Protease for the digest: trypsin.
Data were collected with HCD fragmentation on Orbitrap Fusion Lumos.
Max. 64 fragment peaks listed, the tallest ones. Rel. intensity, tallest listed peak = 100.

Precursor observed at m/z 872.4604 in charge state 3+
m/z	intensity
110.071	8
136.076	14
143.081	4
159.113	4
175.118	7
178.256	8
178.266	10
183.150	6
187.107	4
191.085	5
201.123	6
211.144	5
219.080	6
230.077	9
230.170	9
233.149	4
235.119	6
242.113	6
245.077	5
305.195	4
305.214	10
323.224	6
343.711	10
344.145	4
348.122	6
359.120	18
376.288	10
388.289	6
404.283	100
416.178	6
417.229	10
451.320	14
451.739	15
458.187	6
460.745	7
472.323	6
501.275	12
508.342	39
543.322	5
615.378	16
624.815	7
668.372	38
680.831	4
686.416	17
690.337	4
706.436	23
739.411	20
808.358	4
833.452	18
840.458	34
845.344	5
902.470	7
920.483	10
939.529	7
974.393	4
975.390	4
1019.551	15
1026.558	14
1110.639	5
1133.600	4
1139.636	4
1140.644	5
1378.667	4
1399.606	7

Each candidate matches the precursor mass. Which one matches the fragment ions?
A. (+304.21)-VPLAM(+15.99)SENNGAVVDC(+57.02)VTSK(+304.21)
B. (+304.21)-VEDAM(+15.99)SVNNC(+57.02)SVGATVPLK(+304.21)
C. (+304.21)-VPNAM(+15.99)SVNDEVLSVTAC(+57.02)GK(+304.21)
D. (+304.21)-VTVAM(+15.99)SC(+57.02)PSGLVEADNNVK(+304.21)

C, which is (+304.21)-VPNAM(+15.99)SVNDEVLSVTAC(+57.02)GK(+304.21).

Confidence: high
Fragment assignments: 451.320 [y1]; 508.342 [y2]; 668.372 [y3]; 739.411 [y4]; 840.458 [y5]; 939.529 [y6]; 1026.558 [y7]; 1139.636 [y8]; 404.283 [b1]; 615.378 [b3]; 686.416 [b4]; 833.452 [b5]; 920.483 [b6]; 1019.551 [b7]; 1133.600 [b8]; 902.470 [b6-H2O]; 376.288 [a1]; 159.113 [internal SV-CO]; 187.107 [internal SV]; 191.085 [internal AM(+15.99)-CO]; 201.123 [internal LS]; 219.080 [internal AM(+15.99)]; 230.077 [internal ND]; 245.077 [internal DE]; 344.145 [internal DEV]; 359.120 [internal NDE]; 416.178 [internal SVND]; 458.187 [internal VNDE]; 305.214 [whole tag]; 1140.644 [y8 iso1]